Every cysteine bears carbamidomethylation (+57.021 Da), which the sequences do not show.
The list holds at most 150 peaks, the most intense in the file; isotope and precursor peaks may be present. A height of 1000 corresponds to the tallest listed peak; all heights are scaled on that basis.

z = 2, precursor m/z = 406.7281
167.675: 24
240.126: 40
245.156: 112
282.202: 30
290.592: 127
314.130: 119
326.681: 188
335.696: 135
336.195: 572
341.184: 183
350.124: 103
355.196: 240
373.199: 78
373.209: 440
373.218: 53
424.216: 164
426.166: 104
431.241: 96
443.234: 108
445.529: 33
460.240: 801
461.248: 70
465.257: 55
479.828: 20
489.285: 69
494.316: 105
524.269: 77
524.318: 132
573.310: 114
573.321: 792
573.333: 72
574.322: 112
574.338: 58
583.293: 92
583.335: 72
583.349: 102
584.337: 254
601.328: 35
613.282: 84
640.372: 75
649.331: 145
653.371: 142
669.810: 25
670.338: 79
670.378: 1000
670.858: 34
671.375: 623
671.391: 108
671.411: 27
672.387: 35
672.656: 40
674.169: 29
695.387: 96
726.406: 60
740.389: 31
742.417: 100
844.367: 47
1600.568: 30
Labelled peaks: 373.21: y3, 460.24: y4, 573.32: y5, 670.38: y6, 335.70: y6²⁺, 355.20: y3-H2O, 524.27: int. PLSPE, 461.25: y4 iso1, 574.32: y5 iso1
Proposed sequence: AAPLSPEK (probable, 95%)
Chemical formula: C36H61N9O12
Calculated monoisotopic mass: 811.4440 Da
Precursor error: -2.9 ppm
Explained intensity: 42%
Bonds covered: 4 of 7
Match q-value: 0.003
From protein: Uncharacterized protein (NEF87_000605, A0ABY6HLE5)
Residues: 141-148
Taxon: Candidatus Lokiarchaeum
Measured neutral mass: 811.442 Da

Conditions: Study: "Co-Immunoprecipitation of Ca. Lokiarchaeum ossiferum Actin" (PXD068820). Source organism: Candidatus Lokiarchaeum ossiferum. The sample: material: formaldehyde-crosslinked cell lysate; treatment: anti-Lokiactin antibody pull-down; extract: immunoprecipitation, on-bead digest. Proteins were digested with trypsin. Spectra were acquired on timsTOF HT.